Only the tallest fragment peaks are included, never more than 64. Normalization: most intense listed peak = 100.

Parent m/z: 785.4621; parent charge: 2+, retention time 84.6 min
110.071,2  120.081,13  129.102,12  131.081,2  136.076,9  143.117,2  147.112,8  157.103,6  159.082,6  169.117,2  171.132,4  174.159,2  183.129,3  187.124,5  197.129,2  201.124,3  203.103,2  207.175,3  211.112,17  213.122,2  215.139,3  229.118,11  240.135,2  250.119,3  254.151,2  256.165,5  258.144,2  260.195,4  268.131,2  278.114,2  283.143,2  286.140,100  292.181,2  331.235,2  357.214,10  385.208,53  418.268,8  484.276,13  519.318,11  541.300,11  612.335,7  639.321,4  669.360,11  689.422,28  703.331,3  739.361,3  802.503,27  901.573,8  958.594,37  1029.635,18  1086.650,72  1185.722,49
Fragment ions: 129.102 y_1-H2O | 147.112 y_1 | 197.129 LT-H2O internal | 201.124 a_2 | 211.112 b_2-H2O | 215.139 LT internal | 229.118 b_2 | 256.165 VGV internal | 258.144 a_3 | 260.195 y_2 | 268.131 b_3-H2O | 286.140 b_3 | 331.235 y_3 | 357.214 a_4 | 385.208 b_4 | 418.268 y_4 | 484.276 b_5 | 519.318 y_5 | 541.300 b_6 | 612.335 b_7 | 669.360 b_8 | 689.422 y_7 | 802.503 y_8 | 901.573 y_9 | 958.594 y_10 | 1029.635 y_11 | 1086.650 y_12 | 1185.722 y_13
First choice: [Acetyl]-SVGVVGAGVIGLTSALK (0.99)
Modified residues: acetylation on the N-terminus
Intensity explained: 86%

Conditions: The protein sample was treated with trypsin for digestion.